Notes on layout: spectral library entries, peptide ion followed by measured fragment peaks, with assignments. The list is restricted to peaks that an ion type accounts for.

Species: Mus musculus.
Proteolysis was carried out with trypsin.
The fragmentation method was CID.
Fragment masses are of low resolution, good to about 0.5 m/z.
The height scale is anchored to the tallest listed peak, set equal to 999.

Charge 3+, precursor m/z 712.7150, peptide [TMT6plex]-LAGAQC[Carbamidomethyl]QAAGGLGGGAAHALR
(405.38,143) y9^2+
(479.76,99) b7^2+
(490.41,85) y11^2+
(496.26,116) y4
(515.48,999) b8^2+
(518.91,141) y12^2+
(542.24,112) b4
(554.48,129) y13^2+
(567.30,102) y5
(579.53,253) b10^2+
(608.07,414) b11^2+
(670.33,191) b5
(706.95,280) prec-H2O^3+
(752.37,179) y8
(753.39,64) y8 isotope
(809.37,487) y9
(810.39,257) y9 isotope
(889.76,125) b18^2+
(922.48,74) y10
(925.41,81) b19^2+
(979.45,77) y11
(981.81,252) b20^2+
(1029.47,97) b8
(1036.55,194) y12
(1037.69,122) y12 isotope
(1100.54,68) b9
(1107.56,68) y13
Assignment confidence: very high, 99%

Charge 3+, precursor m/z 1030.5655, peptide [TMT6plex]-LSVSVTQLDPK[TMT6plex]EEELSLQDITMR
(520.20,27) y4
(529.22,11) b3
(616.24,11) b4
(715.33,18) b5
(959.80,999) y14^2+
(1057.53,14) b8
(1064.21,25) b15^2+
(1172.50,255) b9
(1173.59,185) b9 isotope
(1281.63,27) y20^2+
(1285.98,80) b19^2+
Assignment confidence: very high, 99%